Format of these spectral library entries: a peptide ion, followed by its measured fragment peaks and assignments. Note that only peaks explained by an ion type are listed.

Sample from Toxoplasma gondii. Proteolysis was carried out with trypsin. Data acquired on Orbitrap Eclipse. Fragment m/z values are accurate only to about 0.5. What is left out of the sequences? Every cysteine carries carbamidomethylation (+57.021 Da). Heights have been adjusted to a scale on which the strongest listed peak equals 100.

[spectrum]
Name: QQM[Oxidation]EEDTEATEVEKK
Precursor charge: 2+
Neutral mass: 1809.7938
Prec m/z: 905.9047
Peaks
129.1[38%] [y1-H2O]
147.1[15%] [y1]
240.1[41%] [b2-NH3]
257.2[26%] [b2]
275.3[27%] [y2]
386.2[25%] [b3-H2O]
387.2[31%] [b3-NH3]
404.2[26%] [b3 or y3]
503.3[21%] [y4]
516.3[19%] [b4-NH3]
632.4[20%] [y5]
733.5[22%] [y6]
759.4[16%] [b6-H2O]
804.5[28%] [y7]
805.6[12%] [y7 iso1]
861.4[13%] [b7-NH3]
897.2[100%] [prec-H2O++]
933.7[17%] [y8]
1034.7[23%] [y9]
1035.7[11%] [y9 iso1]
1149.6[24%] [y10]
1150.6[14%] [y10 iso1]
1278.7[24%] [y11]
1279.7[12%] [y11 iso1]
1407.8[19%] [y12]
Assignment confidence: 99%

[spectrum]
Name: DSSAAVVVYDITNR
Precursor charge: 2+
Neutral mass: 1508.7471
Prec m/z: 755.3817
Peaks
136.2[8%] [imm Y]
175.1[14%] [a2 or y1]
272.1[15%] [b3-H2O]
343.1[20%] [b4-H2O]
361.2[12%] [b4]
373.1[7%] [y3-NH3]
390.3[7%] [y3]
414.2[23%] [b5-H2O]
432.3[37%] [b5]
433.2[11%] [b5 iso1]
503.4[35%] [y4]
504.3[9%] [y4 iso1]
513.3[12%] [b6-H2O]
531.3[23%] [b6]
532.3[8%] [b6 iso1]
618.4[16%] [y5]
630.4[12%] [b7]
781.4[60%] [y6]
782.6[20%] [y6 iso1]
880.6[60%] [y7]
881.6[23%] [y7 iso1]
979.7[100%] [y8]
980.7[44%] [y8 iso1]
1078.7[44%] [y9]
1079.7[19%] [y9 iso1]
1149.7[28%] [y10]
1150.7[12%] [y10 iso1]
Assignment confidence: 99%

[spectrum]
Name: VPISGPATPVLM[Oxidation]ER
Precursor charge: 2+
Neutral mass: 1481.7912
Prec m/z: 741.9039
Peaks
169.2[40%] [a2]
175.2[21%] [y1]
197.2[71%] [b2]
310.3[23%] [b3]
379.4[13%] [b4-H2O]
397.2[20%] [b4]
436.2[15%] [b5-H2O]
454.3[18%] [b5]
515.5[14%] [y9++]
564.4[11%] [y4]
587.4[11%] [y11++]
692.7[100%] [y13++]
733.0[33%] [prec-H2O++]
760.5[72%] [y6]
761.5[32%] [y6 iso1]
861.5[18%] [y7]
1029.6[46%] [y9]
1030.7[24%] [y9 iso1]
1086.6[45%] [y10]
1087.6[29%] [y10 iso1]
1173.8[73%] [y11]
1174.7[61%] [y11 iso1]
1286.8[19%] [y12]
Assignment confidence: 99%